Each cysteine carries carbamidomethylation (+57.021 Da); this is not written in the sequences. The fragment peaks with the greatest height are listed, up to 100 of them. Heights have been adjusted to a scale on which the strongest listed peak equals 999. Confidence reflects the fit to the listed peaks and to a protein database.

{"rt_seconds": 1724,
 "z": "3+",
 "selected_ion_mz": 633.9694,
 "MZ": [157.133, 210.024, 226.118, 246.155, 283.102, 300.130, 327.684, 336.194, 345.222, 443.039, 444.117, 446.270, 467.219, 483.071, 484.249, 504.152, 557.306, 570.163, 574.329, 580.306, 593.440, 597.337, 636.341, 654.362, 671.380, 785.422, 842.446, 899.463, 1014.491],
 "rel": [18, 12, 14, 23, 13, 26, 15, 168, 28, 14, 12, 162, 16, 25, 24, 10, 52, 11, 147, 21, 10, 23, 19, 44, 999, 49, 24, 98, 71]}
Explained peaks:
157.133,a2+
226.118,internal PQ
246.155,y2+
300.130,internal NGQ
327.684,y6-NH3++
336.194,y6++
345.222,y3+
446.270,y4+
467.219,b5-NH3+
484.249,b5+
557.306,y5-NH3+
574.329,y5+
580.306,b6-NH3+
597.337,b6+
671.380,y6+
785.422,y7+
842.446,y8+
899.463,y9+
1014.491,y10+
Putative peptide: AINGQIECDGGNPQTVAR [99%]
Mods: only the fixed ones; Elemental formula: C76H126N26O29S; Precursor mass error: -2.2 ppm; Measured neutral mass: 1898.886 Da

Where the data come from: Proteins were proteolysed with trypsin. The measurements were made on Q Exactive.